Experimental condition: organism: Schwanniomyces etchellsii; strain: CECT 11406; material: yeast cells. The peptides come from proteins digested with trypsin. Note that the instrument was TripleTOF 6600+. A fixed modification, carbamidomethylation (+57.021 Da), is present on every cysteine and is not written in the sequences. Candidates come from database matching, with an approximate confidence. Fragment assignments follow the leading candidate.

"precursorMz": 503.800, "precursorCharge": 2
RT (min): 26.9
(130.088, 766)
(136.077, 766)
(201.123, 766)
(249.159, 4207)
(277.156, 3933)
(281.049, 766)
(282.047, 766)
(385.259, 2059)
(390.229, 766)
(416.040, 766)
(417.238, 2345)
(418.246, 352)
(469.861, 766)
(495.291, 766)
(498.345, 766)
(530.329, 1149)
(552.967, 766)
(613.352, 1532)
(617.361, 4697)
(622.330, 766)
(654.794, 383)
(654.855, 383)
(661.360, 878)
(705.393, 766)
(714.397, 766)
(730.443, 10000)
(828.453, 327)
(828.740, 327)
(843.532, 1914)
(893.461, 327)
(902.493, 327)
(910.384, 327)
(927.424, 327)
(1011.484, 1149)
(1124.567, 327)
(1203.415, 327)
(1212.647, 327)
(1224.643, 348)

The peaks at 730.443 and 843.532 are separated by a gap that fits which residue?
A difference of 113.089 is observed; it matches leucine or isoleucine (L/I), residue mass 113.084.

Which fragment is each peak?
y3+ +IER: 417.238
y4+ +I: 530.329
y5+ +S: 617.361
y6+ +L: 730.443
y7+ +L: 843.532
b2+ +YL: 277.156
a2+: 249.159
precursor-NH3++: 495.291
int LS: 201.123
imm(Y): 136.077

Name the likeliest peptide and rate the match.
YLLSIIER
Confidence: 99%